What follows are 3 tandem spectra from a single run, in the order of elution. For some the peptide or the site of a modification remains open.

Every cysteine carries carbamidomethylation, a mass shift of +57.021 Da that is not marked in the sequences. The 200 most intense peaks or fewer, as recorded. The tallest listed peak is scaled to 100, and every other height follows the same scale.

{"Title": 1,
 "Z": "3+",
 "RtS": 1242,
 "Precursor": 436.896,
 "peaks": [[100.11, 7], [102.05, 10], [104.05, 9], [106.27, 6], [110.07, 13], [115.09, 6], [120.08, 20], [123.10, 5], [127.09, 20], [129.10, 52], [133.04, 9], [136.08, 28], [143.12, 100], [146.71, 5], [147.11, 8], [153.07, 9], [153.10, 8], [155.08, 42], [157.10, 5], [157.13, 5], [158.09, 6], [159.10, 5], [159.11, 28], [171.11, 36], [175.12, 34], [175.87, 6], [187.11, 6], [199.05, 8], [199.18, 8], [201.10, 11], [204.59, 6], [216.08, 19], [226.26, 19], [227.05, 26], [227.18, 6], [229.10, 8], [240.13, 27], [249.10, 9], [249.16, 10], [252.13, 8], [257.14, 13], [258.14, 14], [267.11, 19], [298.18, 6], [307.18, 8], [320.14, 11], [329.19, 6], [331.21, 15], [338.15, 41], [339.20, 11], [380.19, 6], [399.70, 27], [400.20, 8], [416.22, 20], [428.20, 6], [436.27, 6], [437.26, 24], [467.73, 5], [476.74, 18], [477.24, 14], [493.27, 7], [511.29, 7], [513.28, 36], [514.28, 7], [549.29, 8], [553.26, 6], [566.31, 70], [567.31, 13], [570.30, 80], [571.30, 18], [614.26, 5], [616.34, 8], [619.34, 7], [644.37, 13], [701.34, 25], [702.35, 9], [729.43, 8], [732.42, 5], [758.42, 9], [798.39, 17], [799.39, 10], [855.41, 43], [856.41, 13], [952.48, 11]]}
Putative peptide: GISVPGPMGPSGPR (secure)
Elemental formula: C56H93N17O17S | Observed mass: 1307.666 Da
Fragment assignments:
175.12	y1
329.19	y3
416.22	y4
513.28	y5
257.14	y5++
570.30	y6
701.34	y7
798.39	y8
399.70	y8++
855.41	y9
428.20	y9++
476.74	y10++
380.19	y12+++
171.11	b2
258.14	b3
511.29	b6
158.09	y1-NH3
553.26	y6-NH3
467.73	y10-H2O++
153.10	b2-H2O
240.13	b3-H2O
339.20	b4-H2O
493.27	b6-H2O
143.12	a2
127.09	int(PG-CO)
155.08	int(PG)
159.11	int(SV-CO)
187.11	int(SV)
201.10	int(PM-CO)
229.10	int(PM)
252.13	int(PGP)
104.05	M immonium
400.20	y8++ 13C
477.24	y10++ 13C
514.28	y5 13C
571.30	y6 13C
702.35	y7 13C
856.41	y9 13C

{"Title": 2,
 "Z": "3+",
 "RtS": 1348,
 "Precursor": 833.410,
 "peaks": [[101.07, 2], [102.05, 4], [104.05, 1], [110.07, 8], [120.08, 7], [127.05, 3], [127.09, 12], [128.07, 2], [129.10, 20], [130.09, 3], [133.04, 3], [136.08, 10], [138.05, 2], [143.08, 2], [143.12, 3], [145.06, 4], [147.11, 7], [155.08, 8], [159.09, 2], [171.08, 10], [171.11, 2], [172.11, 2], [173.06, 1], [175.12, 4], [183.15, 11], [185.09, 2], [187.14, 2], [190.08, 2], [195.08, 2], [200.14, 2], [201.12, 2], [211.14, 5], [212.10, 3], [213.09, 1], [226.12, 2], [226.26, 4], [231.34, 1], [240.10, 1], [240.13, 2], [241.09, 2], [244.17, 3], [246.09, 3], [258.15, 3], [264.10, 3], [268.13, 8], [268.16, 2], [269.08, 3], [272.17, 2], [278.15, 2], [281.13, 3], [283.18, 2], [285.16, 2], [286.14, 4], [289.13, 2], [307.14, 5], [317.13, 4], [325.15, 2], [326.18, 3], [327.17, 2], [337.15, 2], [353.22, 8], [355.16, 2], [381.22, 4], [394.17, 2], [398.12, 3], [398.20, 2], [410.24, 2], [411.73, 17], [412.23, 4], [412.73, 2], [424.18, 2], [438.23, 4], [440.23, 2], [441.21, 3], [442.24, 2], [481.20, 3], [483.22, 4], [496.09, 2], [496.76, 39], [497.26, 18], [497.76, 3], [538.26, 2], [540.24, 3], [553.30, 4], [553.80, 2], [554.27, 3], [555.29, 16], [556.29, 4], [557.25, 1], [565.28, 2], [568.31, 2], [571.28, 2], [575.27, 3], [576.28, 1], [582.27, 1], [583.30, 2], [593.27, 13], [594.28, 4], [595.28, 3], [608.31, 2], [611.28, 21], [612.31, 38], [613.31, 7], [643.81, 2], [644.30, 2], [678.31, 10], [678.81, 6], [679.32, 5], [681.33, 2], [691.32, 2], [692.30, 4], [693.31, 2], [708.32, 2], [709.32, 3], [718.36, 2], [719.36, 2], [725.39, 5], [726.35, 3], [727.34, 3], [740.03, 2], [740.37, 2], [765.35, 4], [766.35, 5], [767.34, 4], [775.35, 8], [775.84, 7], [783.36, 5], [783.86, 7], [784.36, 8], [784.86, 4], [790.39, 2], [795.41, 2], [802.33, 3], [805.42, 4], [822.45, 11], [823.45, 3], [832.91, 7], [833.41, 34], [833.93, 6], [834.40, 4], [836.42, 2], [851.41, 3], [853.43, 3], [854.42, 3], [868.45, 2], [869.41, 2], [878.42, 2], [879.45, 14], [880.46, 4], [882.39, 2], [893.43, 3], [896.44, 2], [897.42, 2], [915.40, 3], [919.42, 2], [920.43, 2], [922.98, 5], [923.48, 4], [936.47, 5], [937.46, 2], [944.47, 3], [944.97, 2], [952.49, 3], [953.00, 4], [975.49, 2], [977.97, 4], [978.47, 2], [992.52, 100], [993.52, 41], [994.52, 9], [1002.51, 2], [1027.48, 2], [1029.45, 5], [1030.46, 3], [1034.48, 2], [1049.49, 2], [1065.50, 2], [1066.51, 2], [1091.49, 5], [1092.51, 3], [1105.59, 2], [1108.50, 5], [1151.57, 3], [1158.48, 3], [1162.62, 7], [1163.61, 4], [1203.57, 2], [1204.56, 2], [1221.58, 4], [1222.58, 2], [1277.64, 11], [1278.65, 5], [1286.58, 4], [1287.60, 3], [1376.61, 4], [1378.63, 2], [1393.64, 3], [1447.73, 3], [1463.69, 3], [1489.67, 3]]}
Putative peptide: GPP(+15.99)GP(+15.99)VGP(+15.99)SGKDGANGIP(+15.99)GPIGPP(+15.99)GP(+15.99)R (outside chance); alternatively GPP(+15.99)GP(+15.99)VGP(+15.99)SGKDGANGIP(+15.99)GPIGP(+15.99)P(+15.99)GPR (outside chance)
Observed mass: 2497.208 Da
Fragment assignments (best match):
175.12	y1
555.29	y5
278.15	y5++
612.31	y6
725.39	y7
822.45	y8
411.73	y8++
440.23	y9++
992.52	y10
496.76	y10++
553.30	y11++
1162.62	y12
155.08	b2
268.13	b3
325.15	b4
594.28	b7
1393.64	b16
136.08	y2-NH3++
441.21	y4-NH3
538.26	y5-NH3
805.42	y8-NH3
975.49	y10-NH3
307.14	b4-H2O
1204.56	b14-H2O
1376.61	b16-NH3
878.42	b20-H2O++
127.09	a2
240.13	a3
127.05	int(SG-H2O)
143.08	int(P(+15.99)G-CO)
143.12	int(GI-CO)
145.06	int(SG)
171.08	int(P(+15.99)G)
171.11	int(GI)
173.06	int(DG)
183.15	int(PI-CO)
211.14	int(PI)
268.16	int(GPI)
285.16	int(NGI)
327.17	int(GP(+15.99)VG)
381.22	int(IP(+15.99)GP)
398.20	int(NGIP(+15.99))
438.23	int(P(+15.99)GPIG)
412.23	y8++ 13C
412.73	y8++ 13C2
497.26	y10++ 13C
497.76	y10++ 13C2
553.80	y11++ 13C
556.29	y5 13C
613.31	y6 13C
823.45	y8 13C
993.52	y10 13C
994.52	y10 13C2

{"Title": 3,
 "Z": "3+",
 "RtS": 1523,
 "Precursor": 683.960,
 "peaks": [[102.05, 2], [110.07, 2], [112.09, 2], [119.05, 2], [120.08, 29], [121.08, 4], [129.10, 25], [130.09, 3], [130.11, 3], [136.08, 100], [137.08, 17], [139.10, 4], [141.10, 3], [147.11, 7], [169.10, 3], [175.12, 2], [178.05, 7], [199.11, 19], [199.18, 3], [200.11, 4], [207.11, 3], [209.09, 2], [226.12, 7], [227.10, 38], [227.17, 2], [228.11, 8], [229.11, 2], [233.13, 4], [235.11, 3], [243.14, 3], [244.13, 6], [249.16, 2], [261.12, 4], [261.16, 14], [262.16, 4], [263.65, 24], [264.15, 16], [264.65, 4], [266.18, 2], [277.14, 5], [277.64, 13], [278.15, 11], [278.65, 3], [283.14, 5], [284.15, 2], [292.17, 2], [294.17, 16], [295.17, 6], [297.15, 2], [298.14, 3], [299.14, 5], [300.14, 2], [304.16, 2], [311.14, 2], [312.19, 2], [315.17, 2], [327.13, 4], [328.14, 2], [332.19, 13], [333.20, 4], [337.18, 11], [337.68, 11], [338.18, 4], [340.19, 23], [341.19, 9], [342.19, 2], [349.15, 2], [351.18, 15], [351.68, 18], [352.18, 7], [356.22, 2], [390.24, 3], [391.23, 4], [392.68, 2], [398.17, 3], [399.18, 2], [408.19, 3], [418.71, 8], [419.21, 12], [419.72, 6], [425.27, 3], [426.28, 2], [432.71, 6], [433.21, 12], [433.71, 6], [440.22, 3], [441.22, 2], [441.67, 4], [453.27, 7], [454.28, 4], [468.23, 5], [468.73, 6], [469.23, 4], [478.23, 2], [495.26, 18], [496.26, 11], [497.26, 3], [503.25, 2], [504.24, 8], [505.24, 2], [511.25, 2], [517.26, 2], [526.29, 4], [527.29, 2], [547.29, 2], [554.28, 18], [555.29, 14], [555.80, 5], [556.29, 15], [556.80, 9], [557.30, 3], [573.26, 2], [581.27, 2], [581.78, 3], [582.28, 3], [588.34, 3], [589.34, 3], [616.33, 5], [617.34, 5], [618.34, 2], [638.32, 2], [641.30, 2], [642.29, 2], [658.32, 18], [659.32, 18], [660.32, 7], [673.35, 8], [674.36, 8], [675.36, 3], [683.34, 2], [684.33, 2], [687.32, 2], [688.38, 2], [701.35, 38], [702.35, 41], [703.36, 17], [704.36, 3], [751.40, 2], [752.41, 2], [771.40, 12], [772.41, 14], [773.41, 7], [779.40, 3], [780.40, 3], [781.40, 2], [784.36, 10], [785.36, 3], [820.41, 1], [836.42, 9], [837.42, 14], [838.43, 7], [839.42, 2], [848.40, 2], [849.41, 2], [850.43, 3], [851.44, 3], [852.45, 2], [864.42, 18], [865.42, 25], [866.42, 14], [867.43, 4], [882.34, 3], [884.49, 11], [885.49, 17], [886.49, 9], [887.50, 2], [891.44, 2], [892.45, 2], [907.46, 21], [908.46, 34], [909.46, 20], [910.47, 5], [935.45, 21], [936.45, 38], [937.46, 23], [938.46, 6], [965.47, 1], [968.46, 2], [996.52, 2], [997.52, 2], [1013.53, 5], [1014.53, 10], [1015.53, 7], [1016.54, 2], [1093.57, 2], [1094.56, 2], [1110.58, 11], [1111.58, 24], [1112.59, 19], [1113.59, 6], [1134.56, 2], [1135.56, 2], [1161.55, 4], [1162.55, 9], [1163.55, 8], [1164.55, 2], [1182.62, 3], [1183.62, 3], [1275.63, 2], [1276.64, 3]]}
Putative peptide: HPY(+79.97)FY(+79.97)APELLYYANK with an M+1 precursor (secure)
Elemental formula: C94H127N19O29P2 | Observed mass: 2048.858 Da (M+1 peak)
Fragment assignments:
147.11	y1
261.16	y2
332.19	y3
495.26	y4
658.32	y5
771.40	y6
884.49	y7
1013.53	y8
1110.58	y9
555.80	y9++
129.10	y1-H2O
130.09	y1-NH3
244.13	y2-NH3
315.17	y3-NH3
478.23	y4-NH3
298.14	int(APE)
340.19	int(PEL)
349.15	int(YAN)
356.22	int(ELL)
390.24	int(LLY)
398.17	int(YYA)
440.22	int(LYY)
453.27	int(PELL)
511.25	int(LYYA)
616.33	int(PELLY)
779.40	int(PELLYY)
102.05	E immonium
110.07	H immonium
120.08	F immonium
136.08	Y immonium
121.08	F immonium 13C
130.11	y1-H2O 13C
137.08	Y immonium 13C
262.16	y2 13C
333.20	y3 13C
341.19	int(PEL) 13C
342.19	int(PEL) 13C2
399.18	int(YYA) 13C
441.22	int(LYY) 13C
496.26	y4 13C
497.26	y4 13C2
556.29	y9++ 13C
556.80	y9++ 13C2
557.30	y9++ 13C3
617.34	int(PELLY) 13C
618.34	int(PELLY) 13C2
659.32	y5 13C
660.32	y5 13C2
772.41	y6 13C
773.41	y6 13C2
780.40	int(PELLYY) 13C
781.40	int(PELLYY) 13C2
885.49	y7 13C
886.49	y7 13C2
887.50	y7 13C3
1014.53	y8 13C
1015.53	y8 13C2
1016.54	y8 13C3
1111.58	y9 13C
1112.59	y9 13C2
1113.59	y9 13C3

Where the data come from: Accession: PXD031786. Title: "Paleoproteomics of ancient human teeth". The sample originates from Homo sapiens. Recorded for this sample: material: ancient tooth. Digestion of the proteins employed trypsin. Instrument for these spectra: Orbitrap Exploris 480.